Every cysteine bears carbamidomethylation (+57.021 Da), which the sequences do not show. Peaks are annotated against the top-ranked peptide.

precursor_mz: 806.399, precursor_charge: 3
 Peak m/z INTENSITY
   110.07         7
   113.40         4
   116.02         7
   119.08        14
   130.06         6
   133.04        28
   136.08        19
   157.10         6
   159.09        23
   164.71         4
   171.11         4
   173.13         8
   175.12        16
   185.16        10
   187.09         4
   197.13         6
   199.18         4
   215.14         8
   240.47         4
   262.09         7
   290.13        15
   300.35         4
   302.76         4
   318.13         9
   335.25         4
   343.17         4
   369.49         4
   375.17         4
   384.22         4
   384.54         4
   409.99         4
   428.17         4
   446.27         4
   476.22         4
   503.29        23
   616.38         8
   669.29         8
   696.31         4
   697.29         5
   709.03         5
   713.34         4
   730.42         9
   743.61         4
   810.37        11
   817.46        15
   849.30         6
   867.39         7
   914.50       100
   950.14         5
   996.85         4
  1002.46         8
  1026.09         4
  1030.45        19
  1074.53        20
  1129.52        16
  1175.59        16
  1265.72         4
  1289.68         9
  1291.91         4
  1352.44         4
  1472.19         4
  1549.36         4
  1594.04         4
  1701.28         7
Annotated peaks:
  175.12 y1
  446.27 y4
  503.29 y5
  616.38 y6
  730.42 y7
  817.46 y8
  914.50 y9
  1074.53 y10
  1175.59 y11
  318.13 b2
  697.29 b5
  810.37 b6
  867.39 b7
  1030.45 b8
  1129.52 b9
  290.13 a2
  669.29 a5
  1002.46 a8
  171.11 internal LG
  197.13 internal LT-H2O
  215.14 internal LT
  262.09 internal TC
  375.17 internal LTC
  110.07 imm H
  133.04 imm C(cam)
  136.08 imm Y
  159.09 imm W
Candidate sequences:
* MWNQHLGYVLTCPSNLGTGLR (99%)
Modified residues: only the fixed ones; Chemical formula: C106H165N31O30S2; Calculated monoisotopic mass: 2416.1780 Da; Bonds covered: 15 of 20; Taxon: Homo sapiens; Measured neutral mass: 2416.175 Da; Stretches of unproven order: M1-W2, N3-H5, T18-L20

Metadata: The sample comes from Homo sapiens. Precursor fragmentation: HCD.